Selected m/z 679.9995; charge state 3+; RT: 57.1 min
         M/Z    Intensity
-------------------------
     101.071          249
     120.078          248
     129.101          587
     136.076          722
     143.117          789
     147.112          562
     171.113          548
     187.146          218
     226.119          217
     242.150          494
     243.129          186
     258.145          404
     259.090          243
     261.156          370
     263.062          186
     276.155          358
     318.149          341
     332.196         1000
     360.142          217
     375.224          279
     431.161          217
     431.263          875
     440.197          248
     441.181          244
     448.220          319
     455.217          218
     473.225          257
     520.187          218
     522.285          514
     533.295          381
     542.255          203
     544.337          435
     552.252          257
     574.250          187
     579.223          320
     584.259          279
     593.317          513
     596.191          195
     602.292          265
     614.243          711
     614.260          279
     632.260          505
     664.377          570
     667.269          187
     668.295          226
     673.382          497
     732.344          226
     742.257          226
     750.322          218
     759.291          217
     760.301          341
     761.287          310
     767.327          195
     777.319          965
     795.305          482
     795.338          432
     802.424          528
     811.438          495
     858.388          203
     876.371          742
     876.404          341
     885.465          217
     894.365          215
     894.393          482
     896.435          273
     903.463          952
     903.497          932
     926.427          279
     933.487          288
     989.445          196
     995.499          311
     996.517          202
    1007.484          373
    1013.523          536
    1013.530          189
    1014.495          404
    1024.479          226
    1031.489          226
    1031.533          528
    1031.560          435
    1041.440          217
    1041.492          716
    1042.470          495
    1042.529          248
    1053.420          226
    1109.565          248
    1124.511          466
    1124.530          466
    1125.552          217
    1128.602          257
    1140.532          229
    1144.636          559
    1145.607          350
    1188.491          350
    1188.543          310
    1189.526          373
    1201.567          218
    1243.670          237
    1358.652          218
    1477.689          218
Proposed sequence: QGGSQSSYVLQTEELVANK
Match probability: 99%
Modifications: none; Elemental formula: C86H140N24O33; Calculated mass: 2037.0015 Da; Explained intensity: 38%; Cleavages seen: 12 of 18; Precursor neutral mass: 2036.977 Da
Ion assignments: 101.07: a1, 129.10: y1-H2O, 136.08: imm Y, 147.11: y1, 261.16: y2, 332.20: y3, 360.14: int TEE, 431.26: y4, 440.20: b5-H2O, 441.18: b5-NH3, 473.23: int TEEL, 544.34: y5, 614.26: b7-H2O, 632.26: b7, 673.38: y6, 767.33: a8, 777.32: b8-H2O, 795.34: b8, 802.42: y7, 876.37: b9-H2O, 885.47: y8-H2O, 894.39: b9, 903.46: y8, 1007.48: b10, 1013.52: y9-H2O, 1014.50: y9-NH3, 1031.53: y9, 1144.64: y10, 1243.67: y11

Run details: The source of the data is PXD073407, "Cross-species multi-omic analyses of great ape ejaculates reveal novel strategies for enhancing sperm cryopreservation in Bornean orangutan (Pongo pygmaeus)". The study's record names Pan troglodytes and Pongo pygmaeus. Sample details: material: sperm cells. Digestion enzyme: trypsin. Mass spectrometer used: Orbitrap Fusion.